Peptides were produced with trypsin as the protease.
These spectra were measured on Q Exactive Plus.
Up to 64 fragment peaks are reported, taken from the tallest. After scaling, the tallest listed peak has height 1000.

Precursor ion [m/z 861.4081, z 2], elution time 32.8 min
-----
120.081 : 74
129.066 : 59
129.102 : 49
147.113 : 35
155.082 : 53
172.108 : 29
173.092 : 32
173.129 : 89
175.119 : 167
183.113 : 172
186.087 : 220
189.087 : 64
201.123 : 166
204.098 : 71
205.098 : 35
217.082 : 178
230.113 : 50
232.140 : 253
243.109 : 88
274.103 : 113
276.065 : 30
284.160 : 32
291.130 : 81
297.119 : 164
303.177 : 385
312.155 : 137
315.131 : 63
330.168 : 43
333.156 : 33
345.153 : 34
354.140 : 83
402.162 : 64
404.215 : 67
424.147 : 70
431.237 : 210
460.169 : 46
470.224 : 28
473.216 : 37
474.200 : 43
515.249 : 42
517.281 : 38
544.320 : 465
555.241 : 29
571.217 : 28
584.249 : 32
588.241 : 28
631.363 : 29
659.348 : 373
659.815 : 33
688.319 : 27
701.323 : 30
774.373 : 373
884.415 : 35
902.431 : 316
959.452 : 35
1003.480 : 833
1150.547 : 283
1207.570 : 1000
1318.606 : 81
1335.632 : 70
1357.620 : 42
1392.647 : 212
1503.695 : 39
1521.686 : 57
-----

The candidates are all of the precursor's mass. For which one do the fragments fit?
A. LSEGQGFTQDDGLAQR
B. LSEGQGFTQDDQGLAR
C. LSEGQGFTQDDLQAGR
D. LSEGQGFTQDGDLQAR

Chosen: C (LSEGQGFTQDDLQAGR).

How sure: very high, 99%
Annotated peaks: 1207.57 is y(11); 1003.48 is y(9); 544.32 is y(5); 303.18 is y(3); 659.35 is y(6); 774.37 is y(7); 902.43 is y(8); 1150.55 is y(10); 232.14 is y(2); 186.09 is GQ internal; 1392.65 is y(13); 431.24 is y(4); 217.08 is SE internal; 183.11 is b(2)-H2O; 175.12 is y(1); 201.12 is b(2); 297.12 is EGQ-H2O internal; 312.16 is b(3)-H2O; 274.10 is SEG internal; 173.13 is a(2); 243.11 is GQG internal; 1318.61 is y(12)-NH3; 120.08 is immonium F; 1335.63 is y(12); 402.16 is SEGQ internal; 189.09 is SE-CO internal; 315.13 is EGQ internal; 129.07 is AG internal; 1521.69 is y(14); 230.11 is TQ internal; 460.17 is TQDD internal; 330.17 is b(3); 515.25 is b(5); 1503.70 is y(14)-H2O; 884.42 is y(8)-H2O; 205.10 is GF internal; 333.16 is QGF internal; 701.32 is b(7)-H2O; 555.24 is b(6)-NH3; 688.32 is y(13)-NH3^2